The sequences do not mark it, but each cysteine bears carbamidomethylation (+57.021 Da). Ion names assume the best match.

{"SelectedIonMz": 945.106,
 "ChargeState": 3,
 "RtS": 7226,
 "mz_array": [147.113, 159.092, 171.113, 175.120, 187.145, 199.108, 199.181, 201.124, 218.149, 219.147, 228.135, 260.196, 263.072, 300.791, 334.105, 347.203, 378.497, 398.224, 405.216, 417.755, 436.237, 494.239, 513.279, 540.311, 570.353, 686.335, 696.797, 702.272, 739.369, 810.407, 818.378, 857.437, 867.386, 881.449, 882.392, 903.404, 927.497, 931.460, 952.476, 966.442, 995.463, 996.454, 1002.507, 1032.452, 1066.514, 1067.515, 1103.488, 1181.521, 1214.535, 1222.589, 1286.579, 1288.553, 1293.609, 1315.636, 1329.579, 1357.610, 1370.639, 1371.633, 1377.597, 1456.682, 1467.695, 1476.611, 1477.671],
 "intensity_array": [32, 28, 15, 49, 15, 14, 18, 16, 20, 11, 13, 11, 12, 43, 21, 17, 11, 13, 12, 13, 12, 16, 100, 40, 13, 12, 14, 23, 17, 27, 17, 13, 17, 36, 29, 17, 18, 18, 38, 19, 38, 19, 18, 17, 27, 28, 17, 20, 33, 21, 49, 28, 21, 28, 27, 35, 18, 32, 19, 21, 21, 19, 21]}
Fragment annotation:
m/z 175.12: y1 +R
m/z 347.20: y3 +TA
m/z 494.24: y4 +M(ox)
m/z 882.39: y7 +CLD
m/z 995.46: y8 +L
m/z 1066.51: y9 +A
m/z 1286.58: y11 +GY
m/z 1357.61: y12 +A
m/z 1456.68: y13 +V
m/z 513.28: b5
m/z 739.37: b7 +PE
m/z 810.41: b8 +A
m/z 881.45: b9 +A
m/z 952.48: b10 +A
m/z 1214.54: b12 +M(ox)D
m/z 1377.60: b13 +Y
m/z 818.38: y7-CH4SO
m/z 931.46: y8-CH4SO
m/z 1002.51: y9-CH4SO
m/z 1222.59: y11-CH4SO
m/z 1103.49: y20-H2O++
m/z 228.14: internal-VAG
m/z 334.11: internal-AM(ox)D
m/z 1067.52: y9 isotope
Best candidate: RGEAVPEAAAM(ox)DYVAGYALCLDM(ox)TAR
Certainty: 99%
Monoisotopic mass: 2832.2881 Da
Matched intensity: 48%
Bonds covered: 15 of 25
Protein: Oxaloacetate tautomerase FAHD1, mitochondrial (Fahd1, Q6AYQ8)
Position in protein: 78-103
Organism: Rattus norvegicus
Measured neutral mass: 2832.296 Da

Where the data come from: Species sampled: Rattus norvegicus. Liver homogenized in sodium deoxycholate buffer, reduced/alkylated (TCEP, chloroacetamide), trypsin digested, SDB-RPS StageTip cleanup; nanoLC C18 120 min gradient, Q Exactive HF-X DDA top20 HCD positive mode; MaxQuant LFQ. Sample conditions: strain: Sprague-Dawley; material: liver; treatment: none (standard diet alone); dose: 0 mg/kg body weight; medium: standard diet; time: 12 weeks. Cleaved with trypsin. Peptides were fragmented with HCD.